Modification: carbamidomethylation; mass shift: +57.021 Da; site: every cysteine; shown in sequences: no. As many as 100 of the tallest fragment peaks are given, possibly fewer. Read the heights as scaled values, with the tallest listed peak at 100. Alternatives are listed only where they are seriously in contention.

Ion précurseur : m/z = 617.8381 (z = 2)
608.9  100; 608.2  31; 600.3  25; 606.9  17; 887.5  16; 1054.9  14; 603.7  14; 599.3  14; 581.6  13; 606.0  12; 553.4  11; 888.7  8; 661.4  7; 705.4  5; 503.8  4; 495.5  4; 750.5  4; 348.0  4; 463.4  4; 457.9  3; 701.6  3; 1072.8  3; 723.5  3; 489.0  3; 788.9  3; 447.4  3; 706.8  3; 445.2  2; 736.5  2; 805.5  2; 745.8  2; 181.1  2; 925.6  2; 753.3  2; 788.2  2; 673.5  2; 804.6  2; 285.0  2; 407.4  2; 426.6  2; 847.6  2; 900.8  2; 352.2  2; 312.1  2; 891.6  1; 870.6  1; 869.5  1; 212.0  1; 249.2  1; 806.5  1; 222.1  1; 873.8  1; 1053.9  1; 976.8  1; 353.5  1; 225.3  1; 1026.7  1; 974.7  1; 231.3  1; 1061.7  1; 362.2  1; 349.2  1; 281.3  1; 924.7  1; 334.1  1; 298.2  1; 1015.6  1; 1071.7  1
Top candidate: GQR[Label:13C(6)]PETLHER[Label:13C(6)]
How sure: 98%
Molecular formula: C38[13C]12H83N19O17; Matched intensity: 35%; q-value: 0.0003; Precursor neutral mass: 1233.662 Da; Order not fixed by the main ion series: G1-R3, T6-L7
Peak identities: y1 at 181.1; b3 at 348.0; b4 at 445.2; y3 at 447.4; precursor-H2O++ at 608.9; y5 at 661.4; y7 at 887.5; b8 at 925.6

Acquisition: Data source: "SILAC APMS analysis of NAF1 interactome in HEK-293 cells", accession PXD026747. The sample comes from Homo sapiens. Sample conditions: strain: Flp-In T-REx 293; material: cells; time: 3 h induction. Digestion: trypsin. The instrument was LTQ Orbitrap Elite. Fragments were measured at unit resolution, so match them within 0.5 m/z.